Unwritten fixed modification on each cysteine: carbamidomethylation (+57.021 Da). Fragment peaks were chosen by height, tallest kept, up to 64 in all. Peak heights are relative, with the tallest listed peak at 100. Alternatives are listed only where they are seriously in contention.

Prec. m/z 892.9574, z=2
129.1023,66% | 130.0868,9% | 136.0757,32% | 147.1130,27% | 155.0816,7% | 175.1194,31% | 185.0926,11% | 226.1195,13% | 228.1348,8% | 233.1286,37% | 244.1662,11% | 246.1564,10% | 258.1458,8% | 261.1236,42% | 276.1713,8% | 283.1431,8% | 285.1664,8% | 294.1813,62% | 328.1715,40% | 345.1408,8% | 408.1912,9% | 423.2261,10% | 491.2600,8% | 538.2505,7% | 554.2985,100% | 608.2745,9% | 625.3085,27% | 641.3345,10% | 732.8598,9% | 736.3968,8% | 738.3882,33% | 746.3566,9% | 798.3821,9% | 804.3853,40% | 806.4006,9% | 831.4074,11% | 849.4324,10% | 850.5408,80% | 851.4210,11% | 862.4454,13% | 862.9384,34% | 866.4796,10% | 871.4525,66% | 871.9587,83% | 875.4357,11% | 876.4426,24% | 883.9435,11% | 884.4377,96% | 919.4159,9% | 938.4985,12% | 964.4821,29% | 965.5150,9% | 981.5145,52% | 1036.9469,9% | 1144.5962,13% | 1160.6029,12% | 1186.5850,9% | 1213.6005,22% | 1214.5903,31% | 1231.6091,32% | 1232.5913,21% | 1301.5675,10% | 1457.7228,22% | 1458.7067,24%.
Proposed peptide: [Carbamyl]-QRPAEIKDYSPYFK (confidence 0.75)
Measured neutral mass: 1783.900 Da
Annotation:
y1: 147.1130
y2: 294.1813
y4: 554.2985
y5: 641.3345
y6: 804.3853
y7: 919.4159
y9: 1160.6029
y12: 1457.7228
b2: 328.1715
b5: 625.3085
b6: 738.3882
b7: 866.4796
b8: 981.5145
b8^2: 491.2600
b9: 1144.5962
b10: 1231.6091
b12^2: 746.3566
y1-H2O: 129.1023
y1-NH3: 130.0868
y2-H2O: 276.1713
b3-NH3: 408.1912
b5-NH3: 608.2745
b8-NH3: 964.4821
b10-H2O: 1213.6005
b10-NH3: 1214.5903
parent-H2O^2: 883.9435
parent-NH3^2: 884.4377
SP internal: 185.0926
PY-CO internal: 233.1286
PY internal: 261.1236
Imm-Y: 136.0757

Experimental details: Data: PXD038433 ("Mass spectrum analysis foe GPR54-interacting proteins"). Sample species: Mus musculus. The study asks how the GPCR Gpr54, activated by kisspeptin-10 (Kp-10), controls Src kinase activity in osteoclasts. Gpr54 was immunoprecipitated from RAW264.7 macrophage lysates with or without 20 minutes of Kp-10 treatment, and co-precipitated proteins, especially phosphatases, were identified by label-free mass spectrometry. Anti-Gpr54 co-IP from RAW264.7 whole-cell lysates; on-bead urea/DTT/iodoacetamide, trypsin digestion; nanoLC C18 (15 cm MagicC18) 100 min acetonitrile gradient; Q Exactive data-dependent top-10 MS/MS; Proteome Discoverer label-free search. Conditions of this sample: strain: RAW264.7; material: macrophage cell line whole-cell lysate; time: 20 minutes; extract: anti-Gpr54 immunoprecipitation, on-bead tryptic digest. enzyme=trypsin. Spectra were acquired by HCD fragmentation; the instrument was Q Exactive.